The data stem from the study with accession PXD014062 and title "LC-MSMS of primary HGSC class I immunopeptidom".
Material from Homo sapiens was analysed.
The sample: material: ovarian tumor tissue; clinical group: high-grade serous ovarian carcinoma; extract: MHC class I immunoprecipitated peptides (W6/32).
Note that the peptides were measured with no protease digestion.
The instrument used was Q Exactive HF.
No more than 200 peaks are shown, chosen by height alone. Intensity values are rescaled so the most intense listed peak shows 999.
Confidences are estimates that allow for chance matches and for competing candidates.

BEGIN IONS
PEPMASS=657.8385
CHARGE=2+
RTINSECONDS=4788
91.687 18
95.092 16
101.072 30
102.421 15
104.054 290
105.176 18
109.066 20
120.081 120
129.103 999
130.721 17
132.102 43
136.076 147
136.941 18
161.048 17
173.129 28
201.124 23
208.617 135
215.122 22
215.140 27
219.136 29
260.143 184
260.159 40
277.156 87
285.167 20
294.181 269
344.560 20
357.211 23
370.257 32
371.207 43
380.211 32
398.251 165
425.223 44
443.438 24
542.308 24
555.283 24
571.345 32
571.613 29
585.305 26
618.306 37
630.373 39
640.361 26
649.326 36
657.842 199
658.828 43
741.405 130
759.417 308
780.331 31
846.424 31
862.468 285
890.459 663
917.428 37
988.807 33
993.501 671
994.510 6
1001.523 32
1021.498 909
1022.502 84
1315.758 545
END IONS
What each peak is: 294.181 (y2 +KF), 425.223 (y3 +M), 917.428 (y7), 285.167 (b2 +RQ), 398.251 (b3 +I), 759.417 (b6 +PYT), 380.211 (b6++), 890.459 (b7 +M), 1021.498 (b8 +M), 277.156 (y2-NH3), 640.361 (b5-H2O), 741.405 (b6-H2O), 371.207 (b6-H2O++), 370.257 (a3), 862.468 (a7), 993.501 (a8), 649.326 (p-NH3++), 657.842 (p++), 260.143 (int(MK)), 101.072 (imm. Q), 104.054 (imm. M), 120.081 (imm. F), 136.076 (imm. Y), 994.510 (a8 13C), 1022.502 (b8 13C)
Call: RQIPYTMMKF, 0.99
Formula: C60H95N15O14S2 | Calculated mass: 1313.6624 Da | Error: +0.0 ppm | Organism: Homo sapiens | Measured neutral mass: 1313.662 Da | Stretches of unproven order: R1-Q2, P4-T6, K9-F10